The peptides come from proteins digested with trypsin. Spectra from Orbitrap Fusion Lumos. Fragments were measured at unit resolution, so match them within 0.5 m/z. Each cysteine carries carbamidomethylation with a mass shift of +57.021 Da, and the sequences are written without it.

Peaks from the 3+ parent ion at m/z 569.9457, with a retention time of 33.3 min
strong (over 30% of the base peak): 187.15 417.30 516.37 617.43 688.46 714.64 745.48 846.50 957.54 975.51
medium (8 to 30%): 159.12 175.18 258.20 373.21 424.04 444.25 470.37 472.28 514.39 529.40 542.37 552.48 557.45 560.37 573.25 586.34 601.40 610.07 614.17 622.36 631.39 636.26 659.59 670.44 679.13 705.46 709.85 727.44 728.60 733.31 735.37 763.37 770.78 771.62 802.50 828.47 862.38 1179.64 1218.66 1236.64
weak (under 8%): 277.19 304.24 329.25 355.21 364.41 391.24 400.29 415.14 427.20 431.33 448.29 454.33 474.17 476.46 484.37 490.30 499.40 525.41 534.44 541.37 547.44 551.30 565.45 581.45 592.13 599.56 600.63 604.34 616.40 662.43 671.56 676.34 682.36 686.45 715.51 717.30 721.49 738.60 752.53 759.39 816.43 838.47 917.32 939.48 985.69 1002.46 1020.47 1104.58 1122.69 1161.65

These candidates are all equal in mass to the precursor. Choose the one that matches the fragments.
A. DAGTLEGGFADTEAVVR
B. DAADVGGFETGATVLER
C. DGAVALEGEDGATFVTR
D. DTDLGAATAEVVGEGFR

(B)

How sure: almost certain, 99%
Ion assignments:
m/z 159.12: a2
m/z 175.18: y1
m/z 187.15: b2
m/z 258.20: b3
m/z 304.24: y2
m/z 355.21: b4-H2O
m/z 373.21: b4
m/z 400.29: y3-NH3
m/z 417.30: y3
m/z 424.04: y8^2+
m/z 444.25: a5
m/z 454.33: b5-H2O
m/z 472.28: b5
m/z 516.37: y4
m/z 529.40: b6
m/z 586.34: b7
m/z 610.07: y12-H2O^2+
m/z 617.43: y5
m/z 659.59: y13-H2O^2+
m/z 670.44: y6-H2O
m/z 671.56: y6-H2O iso1
m/z 688.46: y6
m/z 727.44: y7-H2O
m/z 728.60: y7-H2O iso1
m/z 733.31: b8
m/z 745.48: y7
m/z 828.47: y8-H2O
m/z 846.50: y8
m/z 862.38: b9
m/z 975.51: y9
m/z 1002.46: b11-H2O
m/z 1020.47: b11
m/z 1104.58: y10-H2O
m/z 1122.69: y10
m/z 1161.65: y11-H2O
m/z 1179.64: y11
m/z 1218.66: y12-H2O
m/z 1236.64: y12